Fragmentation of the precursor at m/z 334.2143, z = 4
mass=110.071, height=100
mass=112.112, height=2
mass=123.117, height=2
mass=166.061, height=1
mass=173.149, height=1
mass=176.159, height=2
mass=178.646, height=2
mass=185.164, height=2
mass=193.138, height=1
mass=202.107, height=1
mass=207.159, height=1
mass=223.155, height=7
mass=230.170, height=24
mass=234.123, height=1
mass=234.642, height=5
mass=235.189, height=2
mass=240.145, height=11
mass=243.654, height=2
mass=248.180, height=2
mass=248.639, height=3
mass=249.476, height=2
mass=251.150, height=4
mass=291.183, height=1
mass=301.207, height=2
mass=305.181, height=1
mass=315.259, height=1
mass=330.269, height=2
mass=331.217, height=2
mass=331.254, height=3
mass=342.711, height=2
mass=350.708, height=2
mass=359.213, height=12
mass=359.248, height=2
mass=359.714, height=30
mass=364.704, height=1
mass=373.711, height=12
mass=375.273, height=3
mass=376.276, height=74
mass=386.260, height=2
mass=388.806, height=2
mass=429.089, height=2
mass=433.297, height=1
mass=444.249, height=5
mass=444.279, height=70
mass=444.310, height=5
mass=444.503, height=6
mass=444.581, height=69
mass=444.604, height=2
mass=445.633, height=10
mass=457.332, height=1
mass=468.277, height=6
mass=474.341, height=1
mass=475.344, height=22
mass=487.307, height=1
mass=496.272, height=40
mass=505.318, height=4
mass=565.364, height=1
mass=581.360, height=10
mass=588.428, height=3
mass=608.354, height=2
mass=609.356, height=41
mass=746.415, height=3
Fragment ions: y1 at 376.276 | y2 at 475.344 | y3 at 588.428 | b1 at 359.213 | b2 at 496.272 | b2 2+ at 248.639 | b3 at 609.356 | b3 2+ at 305.181 | b4 at 746.415 | b4 2+ at 373.711 | b4 3+ at 249.476 | y1-NH3 at 359.248 | y2-H2O at 457.332 | b4-H2O 2+ at 364.704 | a1 at 331.217 | a2 at 468.277 | a3 at 581.360 | HL-CO internal at 223.155 | HL internal at 251.150 | Imm-H at 110.071 | tag ion at 230.170
Proposed sequence: (+229.16)-EHLHIVK(+229.16)
P(correct): 99%
Modified residues: a TMT 6/10/11-plex tag on the N-terminus and a TMT 6/10/11-plex tag on K7; Calculated monoisotopic mass: 1332.8284 Da; Intensity explained: 58%; Backbone bonds with an ion: 6 of 6; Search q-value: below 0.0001; Protein match: Protein ERGIC-53 (Lman1, Q62902); Location: 448-454; Taxon: Rattus norvegicus; Neutral mass: 1332.828 Da

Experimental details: The sample derives from Rattus norvegicus. RIPA lysis, TCEP reduction, iodoacetamide alkylation, methanol/chloroform precipitation, trypsin/LysC digestion, TMT10plex labelling and pooling, TiO2 phosphopeptide enrichment; nano RP-LC MS/MS on an LTQ Orbitrap Elite with C18 PepMap columns. Conditions of this sample: strain: INS-1E; material: cell lysate; medium: Krebs-Ringer bicarbonate HEPES buffer; multiplexed conditions: high glucose 16.7 mM and low glucose 2.5 mM at 5, 30 and 60 min. The sample was digested using trypsin. Acquired on LTQ Orbitrap Elite.